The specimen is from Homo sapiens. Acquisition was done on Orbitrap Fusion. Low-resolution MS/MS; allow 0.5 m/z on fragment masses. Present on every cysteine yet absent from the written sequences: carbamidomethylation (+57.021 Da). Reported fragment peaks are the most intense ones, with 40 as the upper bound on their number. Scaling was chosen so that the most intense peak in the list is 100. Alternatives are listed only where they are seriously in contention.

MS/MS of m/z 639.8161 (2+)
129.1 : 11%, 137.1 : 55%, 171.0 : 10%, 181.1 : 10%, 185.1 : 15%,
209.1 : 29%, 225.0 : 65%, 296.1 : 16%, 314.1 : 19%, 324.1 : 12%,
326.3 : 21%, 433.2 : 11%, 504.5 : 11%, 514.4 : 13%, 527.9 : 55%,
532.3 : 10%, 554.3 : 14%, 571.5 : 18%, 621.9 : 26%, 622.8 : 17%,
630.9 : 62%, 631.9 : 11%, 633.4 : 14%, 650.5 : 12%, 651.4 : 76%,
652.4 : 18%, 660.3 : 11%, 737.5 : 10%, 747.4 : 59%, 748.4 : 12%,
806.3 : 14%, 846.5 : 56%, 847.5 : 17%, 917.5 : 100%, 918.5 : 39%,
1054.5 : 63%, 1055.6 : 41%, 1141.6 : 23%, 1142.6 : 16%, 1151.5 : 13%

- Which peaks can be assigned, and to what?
  y1 +R(+10)	185.1
y6	660.3
y7 +S	747.4
y8 +V	846.5
y9 +A	917.5
y10 +H	1054.5
y10^2	527.9
y11 +S	1141.6
y11^2	571.5
b2 +HS	225.0
b4 +HA	433.2
b5 +V	532.3
b5-H2O	514.4
prec-H2O^2	630.9
y7 M+1	748.4
y8 M+1	847.5
y9 M+1	918.5
y10 M+1	1055.6
y11 M+1	1142.6

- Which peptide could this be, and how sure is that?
  HSHAVSTAAMTR(+10) - secure

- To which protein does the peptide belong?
  Host cell factor 1 (HCFC1, P51610), residues 1233 to 1244.

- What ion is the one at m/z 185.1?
  That peak, m/z 185.1, is y1: the last residue (R), charge 1+.